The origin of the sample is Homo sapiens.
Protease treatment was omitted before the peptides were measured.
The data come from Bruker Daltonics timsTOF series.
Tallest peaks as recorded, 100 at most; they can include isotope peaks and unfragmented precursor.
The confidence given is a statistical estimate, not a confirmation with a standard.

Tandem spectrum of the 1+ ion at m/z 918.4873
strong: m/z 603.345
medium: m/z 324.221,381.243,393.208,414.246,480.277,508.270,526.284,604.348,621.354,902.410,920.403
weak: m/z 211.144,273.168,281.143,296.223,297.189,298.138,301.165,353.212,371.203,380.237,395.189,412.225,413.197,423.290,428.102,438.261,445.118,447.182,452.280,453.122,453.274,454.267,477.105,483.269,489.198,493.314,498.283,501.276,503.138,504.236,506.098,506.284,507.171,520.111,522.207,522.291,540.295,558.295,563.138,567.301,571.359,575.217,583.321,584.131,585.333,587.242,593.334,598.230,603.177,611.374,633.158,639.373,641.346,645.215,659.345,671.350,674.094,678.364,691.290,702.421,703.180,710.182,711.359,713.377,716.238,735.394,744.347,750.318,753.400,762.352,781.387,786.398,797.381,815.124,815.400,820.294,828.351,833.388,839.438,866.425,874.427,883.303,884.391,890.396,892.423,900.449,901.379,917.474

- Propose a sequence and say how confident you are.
  ESVPIIGGF
How sure: 0.99

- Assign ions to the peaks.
  211.14 int PI, 324.22 int PII, 381.24 int PIIG, 393.21 y4, 395.19 b4-H2O, 413.20 b4, 423.29 int VPII, 438.26 int PIIGG, 498.28 a5, 506.28 y5, 508.27 b5-H2O, 526.28 b5, 603.35 y6, 604.35 y6 isotope, 611.37 a6, 621.35 b6-H2O, 639.37 b6, 678.36 b7-H2O, 702.42 y7, 735.39 b8-H2O, 753.40 b8, 900.45 precursor-H2O

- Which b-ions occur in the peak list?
  b4, b5, b6 and b8.